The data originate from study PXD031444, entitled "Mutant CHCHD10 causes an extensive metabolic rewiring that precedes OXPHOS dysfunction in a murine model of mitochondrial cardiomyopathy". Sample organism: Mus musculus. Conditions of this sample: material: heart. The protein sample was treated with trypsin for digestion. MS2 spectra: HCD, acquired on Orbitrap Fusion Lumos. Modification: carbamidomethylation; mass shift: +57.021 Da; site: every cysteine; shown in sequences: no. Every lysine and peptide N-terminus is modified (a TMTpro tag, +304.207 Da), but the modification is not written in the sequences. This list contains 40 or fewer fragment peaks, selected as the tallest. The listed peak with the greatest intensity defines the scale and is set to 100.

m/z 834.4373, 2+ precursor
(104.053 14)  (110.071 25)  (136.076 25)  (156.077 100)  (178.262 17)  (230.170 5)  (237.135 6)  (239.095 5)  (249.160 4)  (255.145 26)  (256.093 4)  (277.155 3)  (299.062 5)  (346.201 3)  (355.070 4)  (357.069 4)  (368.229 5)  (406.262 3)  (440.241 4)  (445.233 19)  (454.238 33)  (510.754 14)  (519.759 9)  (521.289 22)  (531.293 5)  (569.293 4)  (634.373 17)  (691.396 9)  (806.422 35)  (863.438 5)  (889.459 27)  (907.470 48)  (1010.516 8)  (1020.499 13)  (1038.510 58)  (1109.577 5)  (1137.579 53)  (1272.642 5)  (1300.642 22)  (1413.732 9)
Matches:
* TDIGDTMVYLVH, 99%
Modifications: only the fixed ones
Formula: C68[13C]7H119N15[15N]2O23S
Theoretical neutral mass: 1666.8561 Da
Error: +2.4 ppm
Backbone bonds with an ion: 11 of 11
Taxon: Mus musculus
Observed mass: 1666.860 Da
Order not fixed by the main ion series: none
Ion assignments:
- 156.077: y1
- 1038.510: b7
- 1137.579: b8
- 907.470: b6
- 806.422: b5
- 889.459: b6-H2O
- 255.145: y2
- 110.071: Imm-H
- 136.076: Imm-Y
- 1300.642: b9
- 521.289: b2
- 634.373: b3
- 104.053: Imm-M
- 1020.499: b7-H2O
- 691.396: b4
- 1413.732: b10
- 1010.516: a7
- 237.135: y2-H2O
- 1109.577: a8
- 368.229: y3
- 531.293: y4
- 1272.642: a9
- 249.160: int YL-CO
- 406.262: b1
- 277.155: int YL